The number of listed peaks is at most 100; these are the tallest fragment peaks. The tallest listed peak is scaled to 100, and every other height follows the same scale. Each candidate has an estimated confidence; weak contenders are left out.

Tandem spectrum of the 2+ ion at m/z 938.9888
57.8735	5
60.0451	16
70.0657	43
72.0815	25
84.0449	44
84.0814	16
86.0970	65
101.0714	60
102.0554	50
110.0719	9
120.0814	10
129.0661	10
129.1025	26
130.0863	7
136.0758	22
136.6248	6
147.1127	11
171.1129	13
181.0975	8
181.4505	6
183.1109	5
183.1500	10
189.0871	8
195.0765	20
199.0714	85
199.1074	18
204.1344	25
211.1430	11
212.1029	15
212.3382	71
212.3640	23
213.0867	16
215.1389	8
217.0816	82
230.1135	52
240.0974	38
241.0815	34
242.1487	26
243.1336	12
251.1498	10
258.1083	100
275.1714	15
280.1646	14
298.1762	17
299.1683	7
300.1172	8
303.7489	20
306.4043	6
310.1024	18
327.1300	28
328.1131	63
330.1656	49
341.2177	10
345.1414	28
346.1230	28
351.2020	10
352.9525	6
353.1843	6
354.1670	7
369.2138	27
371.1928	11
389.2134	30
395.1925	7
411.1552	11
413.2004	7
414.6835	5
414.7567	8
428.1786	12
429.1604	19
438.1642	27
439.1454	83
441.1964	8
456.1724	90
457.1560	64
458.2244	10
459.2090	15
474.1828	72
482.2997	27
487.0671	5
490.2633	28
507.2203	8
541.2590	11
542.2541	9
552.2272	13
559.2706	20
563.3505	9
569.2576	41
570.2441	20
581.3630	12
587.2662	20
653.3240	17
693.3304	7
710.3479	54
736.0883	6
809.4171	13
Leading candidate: QESELPTVALVGYTNAGK
Estimated confidence: 99%
Modified residues: none | Calculated mass: 1875.9578 Da | Source protein: GTPase HflX (hflX, A0A3F3H2F8)
Matched peaks:
* 60.0451 = imm. S
* 70.0657 = imm. P
* 72.0815 = imm. V
* 84.0449 = imm. E-H2O
* 84.0814 = imm. K-NH3
* 86.0970 = imm. L/I
* 101.0714 = a1
* 102.0554 = imm. E
* 129.0661 = internal AG
* 129.1025 = y1-H2O
* 130.0863 = y1-NH3
* 136.0758 = imm. Y
* 147.1127 = y1
* 171.1129 = internal VA
* 181.0975 = internal PT-H2O
* 183.1500 = internal LP-CO
* 189.0871 = internal ES-CO
* 199.0714 = internal ES-H2O
* 199.1074 = internal PT
* 204.1344 = y2
* 211.1430 = internal LP
* 215.1389 = internal EL-CO
* 217.0816 = internal ES
* 230.1135 = a2
* 240.0974 = b2-H2O
* 241.0815 = b2-NH3
* 243.1336 = internal EL
* 258.1083 = b2
* 275.1714 = y3
* 280.1646 = internal PTV-H2O
* 298.1762 = internal PTV
* 327.1300 = b3-H2O
* 328.1131 = b3-NH3
* 330.1656 = internal SEL
* 341.2177 = internal ALVG
* 345.1414 = b3
* 346.1230 = internal ESE
* 369.2138 = internal PTVA
* 389.2134 = y4
* 456.1724 = b4-H2O
* 457.1560 = b4-NH3
* 459.2090 = internal ESEL
* 474.1828 = b4
* 482.2997 = internal PTVAL
* 490.2633 = y5
* 559.2706 = a5
* 569.2576 = b5-H2O
* 570.2441 = b5-NH3
* 581.3630 = internal PTVALV
* 587.2662 = b5
* 653.3240 = y6
* 710.3479 = y7
* 809.4171 = y8

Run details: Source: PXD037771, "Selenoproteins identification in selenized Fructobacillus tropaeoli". Species of origin: Fructobacillus tropaeoli. Conditions of this sample: strain: CRL 2034; material: cell-free extract; medium: MRSf; time: 24 h growth; extract: size-exclusion chromatography selenium peak fraction, trypsin digest. The enzyme used for digestion was trypsin. These are HCD spectra acquired on Q Exactive HF.